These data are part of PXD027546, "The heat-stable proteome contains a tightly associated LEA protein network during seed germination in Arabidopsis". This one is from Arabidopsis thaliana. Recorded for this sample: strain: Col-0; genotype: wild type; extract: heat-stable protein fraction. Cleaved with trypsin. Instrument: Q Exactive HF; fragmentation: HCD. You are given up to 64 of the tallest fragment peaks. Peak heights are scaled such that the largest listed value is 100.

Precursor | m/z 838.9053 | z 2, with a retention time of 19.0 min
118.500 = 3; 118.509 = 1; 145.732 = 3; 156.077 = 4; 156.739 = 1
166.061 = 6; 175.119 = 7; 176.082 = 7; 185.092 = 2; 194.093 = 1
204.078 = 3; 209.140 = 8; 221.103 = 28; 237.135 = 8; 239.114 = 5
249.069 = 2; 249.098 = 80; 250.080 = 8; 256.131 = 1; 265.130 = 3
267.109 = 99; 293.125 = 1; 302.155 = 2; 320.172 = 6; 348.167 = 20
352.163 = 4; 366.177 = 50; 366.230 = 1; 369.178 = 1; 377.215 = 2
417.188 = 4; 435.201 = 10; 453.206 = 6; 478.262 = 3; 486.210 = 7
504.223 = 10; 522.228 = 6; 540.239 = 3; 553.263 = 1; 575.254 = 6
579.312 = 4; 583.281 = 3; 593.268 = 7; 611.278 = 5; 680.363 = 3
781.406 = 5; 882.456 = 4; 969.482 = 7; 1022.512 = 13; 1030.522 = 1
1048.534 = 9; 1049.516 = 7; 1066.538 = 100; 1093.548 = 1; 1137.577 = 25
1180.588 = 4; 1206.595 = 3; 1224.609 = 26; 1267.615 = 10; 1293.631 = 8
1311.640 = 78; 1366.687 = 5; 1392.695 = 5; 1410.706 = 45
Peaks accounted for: y1 (175.119), y3 (377.215), y4 (478.262), y5 (579.312), y6 (680.363), y7 (781.406), y8 (882.456), y9 (969.482), y10 (1066.538), y11 (1137.577), y12 (1224.609), y13 (1311.640), y14 (1410.706), b2 (267.109), b3 (366.177), b4 (453.206), b5 (540.239), b6 (611.278), y10-H2O (1048.534), y10-NH3 (1049.516), y12-H2O (1206.595), y13-H2O (1293.631), y14-H2O (1392.695), b2-H2O (249.098), b3-H2O (348.167), b4-H2O (435.201), b5-H2O (522.228), b6-H2O (593.268), a2 (239.114), a6 (583.281), internal-PS (185.092), internal-HV-CO (209.140), internal-HV (237.135), internal-SAP (256.131)
Sequences that fit:
1. EHVSSAPSTTTTTTTR	confident
PTMs: none; Elemental formula: C67H113N21O29; Calculated mass: 1675.8013 Da; Backbone bonds with an ion: 13 of 15; Stretches of unproven order: E1-H2